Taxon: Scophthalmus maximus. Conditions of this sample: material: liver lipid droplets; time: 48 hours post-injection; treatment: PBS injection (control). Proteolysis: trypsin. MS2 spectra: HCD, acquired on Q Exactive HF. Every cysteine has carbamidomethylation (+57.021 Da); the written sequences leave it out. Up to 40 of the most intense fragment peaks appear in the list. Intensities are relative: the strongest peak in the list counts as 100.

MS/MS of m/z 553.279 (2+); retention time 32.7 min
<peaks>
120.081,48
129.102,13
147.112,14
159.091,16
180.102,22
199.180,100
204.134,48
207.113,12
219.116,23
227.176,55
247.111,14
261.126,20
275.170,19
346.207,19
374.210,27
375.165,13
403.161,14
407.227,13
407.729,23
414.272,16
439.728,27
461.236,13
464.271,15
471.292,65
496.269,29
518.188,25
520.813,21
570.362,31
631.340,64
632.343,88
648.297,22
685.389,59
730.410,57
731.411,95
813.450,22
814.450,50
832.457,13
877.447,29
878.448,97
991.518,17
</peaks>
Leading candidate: EGSFDVGPLGK (confidence 99%)
Mods: none; Elemental formula: C49H76N12O17; Calculated mass: 1104.5451 Da; Explained intensity: 31%; Bond coverage: 7 of 10; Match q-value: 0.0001; Observed mass: 1104.543 Da; Order not fixed by the main ion series: E1-S3, P8-L9
Annotation: 120.081 -> imm F, 129.102 -> y1-H2O, 147.112 -> y1, 204.134 -> y2, 403.161 -> b4-H2O, 407.729 -> y8-H2O++, 414.272 -> y4, 471.292 -> y5, 518.188 -> b5-H2O, 570.362 -> y6, 685.389 -> y7, 814.450 -> y8-H2O, 832.457 -> y8